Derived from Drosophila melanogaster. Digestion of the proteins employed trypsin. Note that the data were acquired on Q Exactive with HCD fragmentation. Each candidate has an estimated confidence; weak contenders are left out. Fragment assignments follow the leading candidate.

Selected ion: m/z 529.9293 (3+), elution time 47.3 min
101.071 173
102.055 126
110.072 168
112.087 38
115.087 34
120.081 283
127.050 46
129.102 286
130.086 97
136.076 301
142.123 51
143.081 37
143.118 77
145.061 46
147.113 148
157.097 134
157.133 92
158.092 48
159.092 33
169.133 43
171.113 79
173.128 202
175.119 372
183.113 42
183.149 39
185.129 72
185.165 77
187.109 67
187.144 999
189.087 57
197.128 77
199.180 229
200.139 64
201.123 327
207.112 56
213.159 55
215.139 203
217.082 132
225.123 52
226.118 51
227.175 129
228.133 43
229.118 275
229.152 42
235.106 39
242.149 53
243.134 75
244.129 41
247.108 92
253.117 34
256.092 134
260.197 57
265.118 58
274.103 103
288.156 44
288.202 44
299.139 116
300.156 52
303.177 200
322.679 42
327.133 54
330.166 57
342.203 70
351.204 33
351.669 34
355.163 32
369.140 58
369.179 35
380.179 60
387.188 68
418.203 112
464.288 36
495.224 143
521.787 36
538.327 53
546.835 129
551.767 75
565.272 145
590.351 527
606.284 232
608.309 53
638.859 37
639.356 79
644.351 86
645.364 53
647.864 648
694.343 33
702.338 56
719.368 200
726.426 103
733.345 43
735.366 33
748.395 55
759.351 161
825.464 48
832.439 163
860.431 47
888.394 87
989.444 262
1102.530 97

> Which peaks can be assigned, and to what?
y1: 175.12
y4: 418.20
y5: 565.27
y6: 702.34
y6(2+): 351.67
y7: 759.35
y7(2+): 380.18
y8: 888.39
y9: 989.44
y9(2+): 495.22
y10: 1102.53
y10(2+): 551.77
y11(2+): 608.31
b2: 157.10
b3: 244.13
y1-NH3: 158.09
b3-H2O: 226.12
b4-H2O: 355.16
a2: 129.10
int GSE-H2O: 256.09
int GSE: 274.10
int SEL: 330.17
int GSEL: 387.19
imm E: 102.06
imm H: 110.07
imm R-NH3: 112.09
imm F: 120.08

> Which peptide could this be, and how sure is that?
  VGSELITEGHFGADR (confidence 0.99)

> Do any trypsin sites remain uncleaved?
Zero.

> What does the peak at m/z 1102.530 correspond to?
The identity of the m/z 1102.530 peak is y10: the last 10 residues (ITEGHFGADR), charge 1+.

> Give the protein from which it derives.
Spectrin beta chain (beta-Spec, Q00963), residues 697 to 711.

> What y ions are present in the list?
y1, y4, y5, y6, y7, y8, y9, y10 and y11.